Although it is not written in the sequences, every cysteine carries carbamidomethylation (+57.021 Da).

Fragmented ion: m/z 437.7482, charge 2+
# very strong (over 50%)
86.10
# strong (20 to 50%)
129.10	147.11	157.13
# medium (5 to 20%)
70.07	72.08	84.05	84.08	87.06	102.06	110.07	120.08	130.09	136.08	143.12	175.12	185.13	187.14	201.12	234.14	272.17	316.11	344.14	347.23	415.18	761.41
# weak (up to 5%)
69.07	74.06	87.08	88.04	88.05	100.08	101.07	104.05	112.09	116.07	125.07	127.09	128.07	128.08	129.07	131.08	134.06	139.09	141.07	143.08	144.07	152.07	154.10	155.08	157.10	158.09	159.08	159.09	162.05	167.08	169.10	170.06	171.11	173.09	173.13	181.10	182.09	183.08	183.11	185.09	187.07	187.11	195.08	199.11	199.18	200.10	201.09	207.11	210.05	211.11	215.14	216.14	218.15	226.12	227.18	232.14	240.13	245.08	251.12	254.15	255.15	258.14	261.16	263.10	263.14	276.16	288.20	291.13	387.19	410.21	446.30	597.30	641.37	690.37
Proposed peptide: IAEDVISK (0.99)
Theoretical neutral mass: 873.4807 Da | Error: +1.3 ppm | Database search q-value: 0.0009 | Protein: TOG domain-containing protein (gcn-1, B3CJ34) | Residues: 384-391 | Organism: Caenorhabditis elegans | Order not fixed by the main ion series: E3-D4
Labelled peaks: 86.10 -> immonium L/I, 129.10 -> y1-18, 157.13 -> a2, 147.11 -> y1, 72.08 -> immonium V, 84.08 -> immonium K-17, 234.14 -> y2, 185.13 -> b2, 130.09 -> y1-17, 761.41 -> y7, 316.11 -> int. AED, 84.05 -> immonium E-18, 102.06 -> immonium E, 415.18 -> int. AEDV, 347.23 -> y3, 344.14 -> int. EDV, 690.37 -> y6, 88.04 -> immonium D, 215.14 -> y4-17^2+, 446.30 -> y4, 216.14 -> y2-18

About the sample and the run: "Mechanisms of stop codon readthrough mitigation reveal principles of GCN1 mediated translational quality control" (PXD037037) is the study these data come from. The study's record names Caenorhabditis elegans and Homo sapiens. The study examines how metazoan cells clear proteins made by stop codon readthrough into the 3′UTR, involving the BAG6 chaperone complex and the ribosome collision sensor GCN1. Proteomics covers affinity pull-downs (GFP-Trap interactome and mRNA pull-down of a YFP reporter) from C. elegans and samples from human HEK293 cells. Digest: trypsin. Note that the data were acquired on Q Exactive HF with HCD fragmentation.